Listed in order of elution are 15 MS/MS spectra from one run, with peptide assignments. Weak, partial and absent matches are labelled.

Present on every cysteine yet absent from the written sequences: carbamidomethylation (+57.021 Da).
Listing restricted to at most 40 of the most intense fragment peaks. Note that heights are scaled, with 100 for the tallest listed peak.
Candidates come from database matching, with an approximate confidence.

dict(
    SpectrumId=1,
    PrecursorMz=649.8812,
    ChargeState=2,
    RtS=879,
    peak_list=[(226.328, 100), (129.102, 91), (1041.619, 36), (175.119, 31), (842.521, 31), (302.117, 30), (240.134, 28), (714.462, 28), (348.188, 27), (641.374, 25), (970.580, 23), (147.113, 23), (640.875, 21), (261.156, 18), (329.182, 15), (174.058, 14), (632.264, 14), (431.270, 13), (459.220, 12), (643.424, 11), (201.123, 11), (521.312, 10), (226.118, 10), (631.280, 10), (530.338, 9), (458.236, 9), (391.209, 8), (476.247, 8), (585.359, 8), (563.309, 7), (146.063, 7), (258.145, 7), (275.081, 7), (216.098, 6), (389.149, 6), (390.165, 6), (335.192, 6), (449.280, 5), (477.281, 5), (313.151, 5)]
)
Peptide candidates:
- EKAQQALVQKR, secure, 99%
Formula: C55H99N19O17
Theoretical neutral mass: 1297.7466 Da
Protein: ATP synthase peripheral stalk subunit b, mitochondrial (Atp5pb, P19511)
Residues: 153-163
Species: Rattus norvegicus
Measured neutral mass: 1297.748 Da
Residues whose order the peaks leave open: Q9-K10
Fragment matches: 175.12 [y1], 240.13 [b2-H2O], 258.15 [b2], 329.18 [b3], 431.27 [y3], 477.28 [y8-NH3++], 521.31 [y9++], 530.34 [y4], 585.36 [y10++], 640.88 [precursor-H2O++], 641.37 [precursor-H2O++ iso1], 643.42 [y5], 714.46 [y6], 842.52 [y7], 970.58 [y8], 1041.62 [y9]

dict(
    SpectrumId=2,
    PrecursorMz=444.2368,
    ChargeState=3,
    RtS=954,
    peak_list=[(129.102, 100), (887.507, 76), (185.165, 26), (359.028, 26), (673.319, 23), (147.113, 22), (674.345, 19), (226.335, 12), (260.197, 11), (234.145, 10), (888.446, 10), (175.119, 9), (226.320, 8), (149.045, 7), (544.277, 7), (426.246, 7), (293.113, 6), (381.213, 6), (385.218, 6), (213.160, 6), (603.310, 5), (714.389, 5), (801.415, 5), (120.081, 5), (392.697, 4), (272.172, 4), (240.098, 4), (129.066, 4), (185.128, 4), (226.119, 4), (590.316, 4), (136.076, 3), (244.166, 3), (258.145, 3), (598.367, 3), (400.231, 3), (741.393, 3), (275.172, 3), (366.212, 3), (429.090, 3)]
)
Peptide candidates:
- QQQVEKDSQIK, probable, 90%
Formula: C55H95N17O21
Theoretical neutral mass: 1329.6888 Da
Protein: Ras/Rap GTPase-activating protein SynGAP (Syngap1, Q9QUH6)
Residues: 1250-1260
Species: Rattus norvegicus
Measured neutral mass: 1329.689 Da
Residues whose order the peaks leave open: Q1-K6, D7-Q9
Fragment matches: 129.10 [y1-H2O], 147.11 [y1], 240.10 [b2-NH3], 260.20 [y2], 590.32 [y5], 741.39 [b6]
Further peaks fit a co-eluting peptide: SKEYFSK, charge 2, m/z 444.73; its peaks: 234.15 [y2], 381.21 [y3], 544.28 [y4], 673.32 [y5], 801.42 [y6]

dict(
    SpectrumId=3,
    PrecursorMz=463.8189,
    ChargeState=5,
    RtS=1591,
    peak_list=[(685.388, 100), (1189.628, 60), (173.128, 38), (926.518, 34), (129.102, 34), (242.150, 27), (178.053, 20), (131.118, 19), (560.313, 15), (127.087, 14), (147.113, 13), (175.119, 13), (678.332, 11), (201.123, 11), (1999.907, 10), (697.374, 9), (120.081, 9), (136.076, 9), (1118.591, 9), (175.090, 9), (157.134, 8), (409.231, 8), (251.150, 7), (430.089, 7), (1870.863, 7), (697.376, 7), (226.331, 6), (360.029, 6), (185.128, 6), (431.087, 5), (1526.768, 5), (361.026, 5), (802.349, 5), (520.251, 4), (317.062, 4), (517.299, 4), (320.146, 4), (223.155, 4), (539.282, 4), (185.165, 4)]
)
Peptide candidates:
- IAMENDDGRTEEEKHSAVQR, probable, 90%
Formula: C92H151N31O37S
Theoretical neutral mass: 2314.0608 Da
Measured neutral mass: 2314.058 Da
Residues whose order the peaks leave open: I1-A2, N5-D7, G8-K14, S16-Q19
Fragment matches: 157.13 [a2], 175.12 [y1], 185.13 [b2], 560.31 [y5], 697.37 [y6], 1526.77 [y13], 1870.86 [y16], 1999.91 [y17]

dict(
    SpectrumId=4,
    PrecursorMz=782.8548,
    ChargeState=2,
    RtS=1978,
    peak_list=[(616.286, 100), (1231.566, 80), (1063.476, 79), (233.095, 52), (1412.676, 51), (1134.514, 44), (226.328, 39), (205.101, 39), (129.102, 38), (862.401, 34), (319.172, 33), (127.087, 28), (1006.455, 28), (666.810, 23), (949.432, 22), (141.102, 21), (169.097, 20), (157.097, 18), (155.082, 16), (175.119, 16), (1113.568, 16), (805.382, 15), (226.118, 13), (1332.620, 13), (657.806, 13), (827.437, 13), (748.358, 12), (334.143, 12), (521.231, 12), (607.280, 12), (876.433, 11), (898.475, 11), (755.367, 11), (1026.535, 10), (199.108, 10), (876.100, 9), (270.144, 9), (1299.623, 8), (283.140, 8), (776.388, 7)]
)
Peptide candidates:
- TMTPAGGSGGGGLSDSGR, secure, 99%
Formula: C60H101N21O26S
Theoretical neutral mass: 1563.6947 Da
Measured neutral mass: 1563.695 Da
Residues whose order the peaks leave open: T1-M2, G11-L13, S14-D15, S16-G17
Fragment matches: 141.10 [PA-CO internal], 169.10 [PA internal], 175.12 [y1], 199.11 [TP internal], 205.10 [a2], 226.12 [PAG internal], 233.10 [b2], 270.14 [TPA internal], 283.14 [PAGG internal], 319.17 [y3], 334.14 [b3], 521.23 [y5], 607.28 [y15-H2O++], 657.81 [y16-H2O++], 666.81 [y16++], 748.36 [y8], 805.38 [y9], 862.40 [y10], 949.43 [y11], 1006.46 [y12], 1063.48 [y13], 1134.51 [y14], 1231.57 [y15], 1332.62 [y16]

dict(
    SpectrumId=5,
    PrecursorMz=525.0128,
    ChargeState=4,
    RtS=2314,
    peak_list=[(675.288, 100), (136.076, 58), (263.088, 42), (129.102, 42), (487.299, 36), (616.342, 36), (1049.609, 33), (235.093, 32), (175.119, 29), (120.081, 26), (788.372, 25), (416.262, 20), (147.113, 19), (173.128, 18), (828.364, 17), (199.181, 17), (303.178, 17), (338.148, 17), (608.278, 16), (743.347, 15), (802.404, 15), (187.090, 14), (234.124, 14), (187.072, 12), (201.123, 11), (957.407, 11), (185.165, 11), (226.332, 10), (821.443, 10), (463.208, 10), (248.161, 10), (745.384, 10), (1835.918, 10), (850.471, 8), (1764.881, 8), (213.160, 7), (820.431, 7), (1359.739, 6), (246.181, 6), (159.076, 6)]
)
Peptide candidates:
- NFASRPYTFHAHGVTYTK, uncertain, 60%
Measured neutral mass: 2096.022 Da
Fragment matches: 120.08 [immonium F], 129.10 [y1-H2O], 136.08 [immonium Y], 147.11 [y1], 234.12 [a2], 248.16 [y2], 1764.88 [y15], 1835.92 [y16]
Further peaks fit a co-eluting peptide: IGGHGGEYGEEALQR, charge 3, m/z 524.92; its peaks: 175.12 [y1], 303.18 [y2], 416.26 [y3], 487.30 [y4], 608.28 [b7], 616.34 [y5], 745.38 [y6], 802.40 [y7], 828.36 [b9], 957.41 [b10]

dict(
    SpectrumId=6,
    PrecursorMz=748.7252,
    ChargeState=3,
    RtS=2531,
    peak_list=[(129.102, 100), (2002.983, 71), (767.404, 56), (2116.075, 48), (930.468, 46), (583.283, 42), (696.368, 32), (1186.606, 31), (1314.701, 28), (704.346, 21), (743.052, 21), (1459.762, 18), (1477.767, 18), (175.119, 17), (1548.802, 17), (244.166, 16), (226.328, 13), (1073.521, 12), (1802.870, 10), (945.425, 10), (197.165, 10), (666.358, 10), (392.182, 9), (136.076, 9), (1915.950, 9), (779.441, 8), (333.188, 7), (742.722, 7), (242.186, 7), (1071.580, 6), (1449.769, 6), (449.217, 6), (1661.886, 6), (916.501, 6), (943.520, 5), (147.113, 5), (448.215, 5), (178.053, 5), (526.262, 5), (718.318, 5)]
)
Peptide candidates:
- TANKDHLVTAYNHLFESKR, uncertain, 60%
Measured neutral mass: 2243.154 Da
Fragment matches: 136.08 [immonium Y], 175.12 [y1], 666.36 [y5], 742.72 [precursor-H2O+++], 743.05 [precursor-NH3+++], 779.44 [y6], 916.50 [y7]

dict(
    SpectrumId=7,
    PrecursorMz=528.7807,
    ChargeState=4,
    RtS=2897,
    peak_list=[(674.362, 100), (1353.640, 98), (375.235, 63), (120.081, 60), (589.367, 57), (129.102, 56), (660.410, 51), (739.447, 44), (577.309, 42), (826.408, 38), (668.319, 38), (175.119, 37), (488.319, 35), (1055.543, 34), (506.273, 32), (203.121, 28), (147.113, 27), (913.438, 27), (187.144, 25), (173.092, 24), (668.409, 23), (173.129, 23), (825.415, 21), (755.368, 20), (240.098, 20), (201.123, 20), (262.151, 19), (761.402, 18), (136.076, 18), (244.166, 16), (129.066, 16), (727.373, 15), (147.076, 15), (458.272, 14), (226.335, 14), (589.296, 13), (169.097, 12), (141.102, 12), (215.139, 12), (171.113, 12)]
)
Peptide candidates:
- EQEAKREPVGNDVATILSR, probable, 90%
Formula: C88H150N28O32
Theoretical neutral mass: 2111.0971 Da
Protein: Wiskott-Aldrich syndrome protein family member (Wasf3, M0R7F3)
Residues: 462-480
Species: Rattus norvegicus
Measured neutral mass: 2111.094 Da
Residues whose order the peaks leave open: E1-D12
Fragment matches: 175.12 [y1], 240.10 [b2-H2O], 262.15 [y2], 375.24 [y3], 488.32 [y4], 589.37 [y5], 660.41 [y6], 668.32 [b12-H2O++], 1353.64 [b12]
Further peaks fit a co-eluting peptide: DSERGPLASPAFSPR, charge 3, m/z 529.60; its peaks: 506.27 [y4], 577.31 [y5], 674.36 [y6], 755.37 [b7], 826.41 [b8], 913.44 [b9]

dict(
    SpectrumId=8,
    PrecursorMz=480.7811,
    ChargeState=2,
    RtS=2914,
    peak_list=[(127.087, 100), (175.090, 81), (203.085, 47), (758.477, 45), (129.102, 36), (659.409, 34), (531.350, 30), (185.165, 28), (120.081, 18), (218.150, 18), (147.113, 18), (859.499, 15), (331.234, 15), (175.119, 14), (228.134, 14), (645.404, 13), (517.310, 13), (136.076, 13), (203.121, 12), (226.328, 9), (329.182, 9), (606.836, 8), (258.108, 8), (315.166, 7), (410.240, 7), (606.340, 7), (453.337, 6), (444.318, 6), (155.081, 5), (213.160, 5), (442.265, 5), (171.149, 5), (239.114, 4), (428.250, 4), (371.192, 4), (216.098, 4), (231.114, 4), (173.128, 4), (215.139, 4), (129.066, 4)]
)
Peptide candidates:
- AMVQSLLAK, secure, 99%
Formula: C42H77N11O12S
Theoretical neutral mass: 959.5474 Da
Protein: ADP-ribosylhydrolase ARH3 (Adprs, F7FP45)
Residues: 90-98
Species: Rattus norvegicus
Measured neutral mass: 959.548 Da
Residues whose order the peaks leave open: A1-M2
Fragment matches: 129.10 [y1-H2O], 147.11 [y1], 175.09 [a2], 203.09 [b2], 203.12 [MV-CO internal], 216.10 [QS internal], 218.15 [y2], 228.13 [VQ internal], 231.11 [MV internal], 315.17 [VQS internal], 329.18 [QSL internal], 331.23 [y3], 428.25 [VQSL internal], 442.27 [QSLL internal], 444.32 [y4], 531.35 [y5], 659.41 [y6], 758.48 [y7]

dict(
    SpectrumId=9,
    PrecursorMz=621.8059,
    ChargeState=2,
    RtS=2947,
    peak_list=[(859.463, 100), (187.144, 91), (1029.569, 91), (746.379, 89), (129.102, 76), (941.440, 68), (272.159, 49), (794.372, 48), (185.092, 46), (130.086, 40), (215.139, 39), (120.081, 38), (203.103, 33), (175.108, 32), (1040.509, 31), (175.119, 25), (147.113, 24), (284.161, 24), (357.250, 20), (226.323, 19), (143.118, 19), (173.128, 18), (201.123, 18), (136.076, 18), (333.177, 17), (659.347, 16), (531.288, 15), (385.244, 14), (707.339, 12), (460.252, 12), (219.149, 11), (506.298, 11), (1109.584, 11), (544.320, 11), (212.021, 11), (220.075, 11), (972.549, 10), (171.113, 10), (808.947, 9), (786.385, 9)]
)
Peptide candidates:
- TTVFSCTLGEK, secure, 99%
Formula: C53H87N13O19S
Theoretical neutral mass: 1241.5962 Da
Protein: Fatty acid-binding protein 5 (Fabp5, P55053)
Residues: 62-72
Species: Rattus norvegicus
Measured neutral mass: 1241.597 Da
Residues whose order the peaks leave open: C6-L8, G9-E10
Fragment matches: 120.08 [immonium F], 129.10 [y1-H2O], 130.09 [y1-NH3], 147.11 [y1], 175.11 [a2], 185.09 [b2-H2O], 203.10 [b2], 284.16 [b3-H2O], 333.18 [y3], 707.34 [y6], 794.37 [y7], 941.44 [y8], 1040.51 [y9]
Further peaks fit a co-eluting peptide: TLGIISQASTPR, charge 2, m/z 622.35; its peaks: 175.12 [y1], 215.14 [b2], 272.16 [b3], 385.24 [b4], 460.25 [y4], 531.29 [y5], 659.35 [y6], 746.38 [y7], 859.46 [y8], 972.55 [y9], 1029.57 [y10]

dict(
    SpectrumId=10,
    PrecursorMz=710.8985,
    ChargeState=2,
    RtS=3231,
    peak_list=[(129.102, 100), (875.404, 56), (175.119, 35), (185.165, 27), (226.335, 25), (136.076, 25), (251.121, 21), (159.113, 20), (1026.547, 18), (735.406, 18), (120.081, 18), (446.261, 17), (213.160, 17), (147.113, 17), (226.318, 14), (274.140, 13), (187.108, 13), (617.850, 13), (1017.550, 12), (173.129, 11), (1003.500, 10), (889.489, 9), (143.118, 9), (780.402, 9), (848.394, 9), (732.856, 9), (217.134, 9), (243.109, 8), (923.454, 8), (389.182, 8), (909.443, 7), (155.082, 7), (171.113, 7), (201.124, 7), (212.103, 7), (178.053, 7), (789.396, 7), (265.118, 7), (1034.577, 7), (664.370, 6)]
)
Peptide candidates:
- SVSIQYLEAVRR, probable, 90%
Formula: C62H105N19O19
Theoretical neutral mass: 1419.7834 Da
Measured neutral mass: 1419.782 Da
Residues whose order the peaks leave open: S1-V2, Q5-R11
Fragment matches: 136.08 [immonium Y], 159.11 [a2], 175.12 [y1], 187.11 [b2], 274.14 [b3], 617.85 [y10++], 889.49 [y7-NH3], 1017.55 [y8-NH3], 1034.58 [y8]

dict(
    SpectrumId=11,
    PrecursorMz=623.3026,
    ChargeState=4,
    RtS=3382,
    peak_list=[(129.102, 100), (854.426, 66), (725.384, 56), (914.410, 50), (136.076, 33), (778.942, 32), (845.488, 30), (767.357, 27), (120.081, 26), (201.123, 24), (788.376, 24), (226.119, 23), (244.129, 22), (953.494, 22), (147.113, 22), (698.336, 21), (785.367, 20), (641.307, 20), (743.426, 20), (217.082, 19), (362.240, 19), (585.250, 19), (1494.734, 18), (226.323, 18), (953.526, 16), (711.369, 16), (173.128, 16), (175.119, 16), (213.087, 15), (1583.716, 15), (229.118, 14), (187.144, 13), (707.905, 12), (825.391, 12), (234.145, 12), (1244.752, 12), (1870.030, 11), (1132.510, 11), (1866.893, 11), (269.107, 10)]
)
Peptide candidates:
- HMLVEDDYTRPPEPVYSTVNK, uncertain, 60%
Measured neutral mass: 2489.181 Da
Fragment matches: 129.10 [y1-H2O], 136.08 [immonium Y], 147.11 [y1], 244.13 [y2-NH3], 269.11 [b2], 711.37 [y6], 1583.72 [b13]

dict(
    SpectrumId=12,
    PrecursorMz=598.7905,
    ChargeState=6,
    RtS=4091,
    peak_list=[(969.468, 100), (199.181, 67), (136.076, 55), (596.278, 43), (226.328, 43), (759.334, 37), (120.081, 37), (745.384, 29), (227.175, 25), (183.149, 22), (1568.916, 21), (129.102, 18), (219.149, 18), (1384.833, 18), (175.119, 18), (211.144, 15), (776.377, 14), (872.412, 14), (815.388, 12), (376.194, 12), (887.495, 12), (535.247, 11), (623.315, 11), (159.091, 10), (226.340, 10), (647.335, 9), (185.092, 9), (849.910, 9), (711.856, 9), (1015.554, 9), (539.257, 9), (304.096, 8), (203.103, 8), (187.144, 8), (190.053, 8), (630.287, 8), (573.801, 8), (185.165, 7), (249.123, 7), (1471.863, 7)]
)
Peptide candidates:
- LTEACAHLRDPDCLLVATDRDPWHPLTDGSR, uncertain, 60%
Measured neutral mass: 3586.699 Da
Fragment matches: 159.09 [immonium W], 175.12 [y1], 187.14 [a2], 535.25 [y5], 745.38 [y7], 776.38 [y13++]
Further peaks fit a co-eluting peptide: LLPLEEYYR, charge 2, m/z 598.32; its peaks: 227.18 [b2], 630.29 [y4], 759.33 [y5], 872.41 [y6], 969.47 [y7]

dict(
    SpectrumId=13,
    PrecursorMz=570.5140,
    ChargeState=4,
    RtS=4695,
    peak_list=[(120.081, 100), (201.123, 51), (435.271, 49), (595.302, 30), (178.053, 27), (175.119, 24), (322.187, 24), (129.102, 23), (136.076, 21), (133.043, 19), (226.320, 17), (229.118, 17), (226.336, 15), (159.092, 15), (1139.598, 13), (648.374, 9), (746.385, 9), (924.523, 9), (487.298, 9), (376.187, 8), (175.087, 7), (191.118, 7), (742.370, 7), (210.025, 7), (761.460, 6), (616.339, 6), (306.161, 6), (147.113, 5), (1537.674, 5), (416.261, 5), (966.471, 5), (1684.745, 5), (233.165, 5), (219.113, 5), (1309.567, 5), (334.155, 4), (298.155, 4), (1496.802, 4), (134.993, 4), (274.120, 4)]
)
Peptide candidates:
- DLFWKGDKDCTGNFCLFR, probable, 90%
Formula: C102H147N27O29S2
Theoretical neutral mass: 2278.0299 Da
Measured neutral mass: 2278.027 Da
Residues whose order the peaks leave open: D1-L2, W4-N13
Fragment matches: 120.08 [immonium F], 133.04 [immonium C(cam)], 159.09 [immonium W], 175.12 [y1], 201.12 [a2], 229.12 [b2], 274.12 [CL internal], 298.16 [y4++], 306.16 [FW-CO internal], 322.19 [y2], 334.16 [FW internal], 376.19 [b3], 435.27 [y3], 595.30 [y4], 742.37 [y5], 1537.67 [b13], 1684.75 [b14]

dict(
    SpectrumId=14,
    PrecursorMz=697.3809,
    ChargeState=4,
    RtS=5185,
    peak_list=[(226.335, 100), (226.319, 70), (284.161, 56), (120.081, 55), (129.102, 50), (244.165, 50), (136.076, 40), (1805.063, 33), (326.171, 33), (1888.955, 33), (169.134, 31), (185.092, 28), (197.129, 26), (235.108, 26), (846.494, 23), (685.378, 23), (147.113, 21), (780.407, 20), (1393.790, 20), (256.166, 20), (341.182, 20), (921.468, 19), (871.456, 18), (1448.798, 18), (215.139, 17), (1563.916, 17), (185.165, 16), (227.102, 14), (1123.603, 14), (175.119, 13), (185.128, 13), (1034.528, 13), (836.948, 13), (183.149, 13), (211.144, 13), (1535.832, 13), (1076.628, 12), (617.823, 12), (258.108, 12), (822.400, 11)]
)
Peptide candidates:
- DFPVEAIKLPEVPVEPVLTVHSENK, uncertain, 60%
Measured neutral mass: 2785.494 Da
Fragment matches: 120.08 [immonium F], 129.10 [y1-H2O], 147.11 [y1], 235.11 [a2], 617.82 [y11-H2O++], 1123.60 [y10], 1448.80 [y13]

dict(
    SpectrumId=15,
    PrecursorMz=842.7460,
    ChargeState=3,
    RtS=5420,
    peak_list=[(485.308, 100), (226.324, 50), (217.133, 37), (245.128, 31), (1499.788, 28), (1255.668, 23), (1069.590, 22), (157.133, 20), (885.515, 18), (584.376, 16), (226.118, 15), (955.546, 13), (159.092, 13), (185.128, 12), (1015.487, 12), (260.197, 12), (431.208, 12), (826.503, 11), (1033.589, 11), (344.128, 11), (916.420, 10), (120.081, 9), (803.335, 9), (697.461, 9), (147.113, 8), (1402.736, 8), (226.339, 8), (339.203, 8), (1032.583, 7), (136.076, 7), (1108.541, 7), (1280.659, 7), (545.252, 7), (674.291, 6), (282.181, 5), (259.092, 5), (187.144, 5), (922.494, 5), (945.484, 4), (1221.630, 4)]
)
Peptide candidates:
- LAEEVPMDVASYLYTGDFHQLK, probable, 90%
Formula: C115H172N26O36S
Theoretical neutral mass: 2525.2148 Da
Measured neutral mass: 2525.216 Da
Residues whose order the peaks leave open: L1-A2, E3-Y12, T15-Q20
Fragment matches: 120.08 [immonium F], 136.08 [immonium Y], 147.11 [y1], 157.13 [a2], 185.13 [b2], 260.20 [y2], 945.48 [y8], 1108.54 [y9], 1221.63 [y10]
Further peaks fit a co-eluting peptide: ALPFWNEEIVPQIK, charge 2, m/z 842.46; its peaks: 282.18 [b3], 485.31 [y4], 584.38 [y5], 697.46 [y6], 826.50 [y7], 955.55 [y8], 1069.59 [y9], 1255.67 [y10], 1402.74 [y11], 1499.79 [y12]

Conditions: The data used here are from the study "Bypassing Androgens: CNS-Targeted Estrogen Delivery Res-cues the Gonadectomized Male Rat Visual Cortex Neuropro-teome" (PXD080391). Taxon: Rattus norvegicus. The study asks how androgen deprivation by orchiectomy changes the visual cortex proteome of male Brown Norway rats. It also tests whether brain-targeted estradiol delivery from DHED prodrug eye drops reverses these changes. The discovery comparison is intact (naive) versus orchiectomized rats, n=5 each; a second set compares orchiectomized rats given DHED or vehicle eye drops for 21 days. The sample: strain: Brown Norway; material: visual cortex. The protease here was trypsin. Tandem mass spectra were obtained on Orbitrap Exploris 480.